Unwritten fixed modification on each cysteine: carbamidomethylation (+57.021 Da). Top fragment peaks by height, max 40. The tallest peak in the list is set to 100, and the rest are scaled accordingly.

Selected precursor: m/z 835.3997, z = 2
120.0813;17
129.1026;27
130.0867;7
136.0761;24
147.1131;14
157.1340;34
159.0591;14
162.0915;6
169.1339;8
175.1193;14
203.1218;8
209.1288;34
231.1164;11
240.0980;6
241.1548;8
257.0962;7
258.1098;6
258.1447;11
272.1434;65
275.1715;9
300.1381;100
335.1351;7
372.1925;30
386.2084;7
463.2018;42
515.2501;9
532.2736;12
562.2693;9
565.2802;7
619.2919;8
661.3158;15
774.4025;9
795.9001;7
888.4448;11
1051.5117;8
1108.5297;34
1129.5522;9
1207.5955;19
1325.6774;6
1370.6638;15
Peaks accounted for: y1 at 147.1131; y2 at 275.1715; y4 at 532.2736; y5 at 661.3158; y6 at 774.4025; y7 at 888.4448; y8 at 1051.5117; y9 at 1108.5297; y10 at 1207.5955; y11 at 1370.6638; b2 at 300.1381; b3 at 463.2018; b4 at 562.2693; b5 at 619.2919; y1-H2O at 129.1026; y1-NH3 at 130.0867; y2-NH3 at 258.1447; y3-H2O at 386.2084; y4-NH3 at 515.2501; a2 at 272.1434; int. EQ-H2O at 240.0980; int. EQ at 258.1098; int. GYN at 335.1351; imm. Y at 136.0761
Candidate: (+26)-LCYVGYNIEQEQK (90%)
Modified residues: an acetaldehyde adduct on the N-terminus
Error: +1.8 ppm
Share of listed intensity explained: 68%
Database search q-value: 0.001
Protein match: Actin-related protein 2 (ACTR2, P61160)
Residues: 220-232
Protein's organism: Homo sapiens
Observed mass: 1668.785 Da
Stretches of unproven order: L1-C2, Q10-E11

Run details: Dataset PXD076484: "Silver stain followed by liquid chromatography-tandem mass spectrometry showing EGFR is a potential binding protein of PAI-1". This one is from Homo sapiens. Digestion: trypsin. Fragment spectra were generated by HCD and measured on Q Exactive Plus.